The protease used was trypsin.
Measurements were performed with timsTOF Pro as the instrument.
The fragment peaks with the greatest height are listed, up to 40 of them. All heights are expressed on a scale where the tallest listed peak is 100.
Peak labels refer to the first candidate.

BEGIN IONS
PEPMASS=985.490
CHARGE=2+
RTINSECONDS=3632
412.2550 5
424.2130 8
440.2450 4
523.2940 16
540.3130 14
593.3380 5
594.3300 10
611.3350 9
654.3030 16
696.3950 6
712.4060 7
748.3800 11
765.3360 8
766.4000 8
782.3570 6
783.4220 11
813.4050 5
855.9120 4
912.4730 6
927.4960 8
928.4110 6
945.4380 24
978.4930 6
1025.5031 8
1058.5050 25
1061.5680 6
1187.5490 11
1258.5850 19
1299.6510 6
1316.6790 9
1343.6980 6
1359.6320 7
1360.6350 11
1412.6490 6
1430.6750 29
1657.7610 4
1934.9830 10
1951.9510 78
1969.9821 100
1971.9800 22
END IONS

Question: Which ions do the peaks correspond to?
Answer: 654.3030 y5; 782.3570 y6 +Q; 945.4380 y7 +Y; 1058.5050 y8 +L; 1187.5490 y9 +E; 1258.5850 y10 +A; 1359.6320 y11 +T; 1430.6750 y12 +A; 540.3130 b5; 611.3350 b6 +A; 712.4060 b7 +T; 783.4220 b8 +A; 912.4730 b9 +E; 1316.6790 b12 +LYQ; 765.3360 y6-17; 928.4110 y7-17; 1412.6490 y12-18; 855.9120 y15-18^2; 424.2130 b4-17; 523.2940 b5-17; 593.3380 b6-18; 594.3300 b6-17; 766.4000 b8-17; 1299.6510 b12-17; 1969.9821 precursor; 412.2550 IAQV internal; 1360.6350 y11 iso1

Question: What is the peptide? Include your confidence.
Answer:
* QIAQVATAELYQYDQTK (99%)

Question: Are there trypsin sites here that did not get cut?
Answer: Zero.

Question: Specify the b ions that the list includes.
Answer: b5, b6, b7, b8, b9 and b12.

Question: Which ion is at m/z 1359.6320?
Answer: mz=1359.6320; ion=y11; description=the last 11 residues (TAELYQYDQTK), charge 1+

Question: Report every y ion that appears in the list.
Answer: y5, y6, y7, y8, y9, y10, y11 and y12.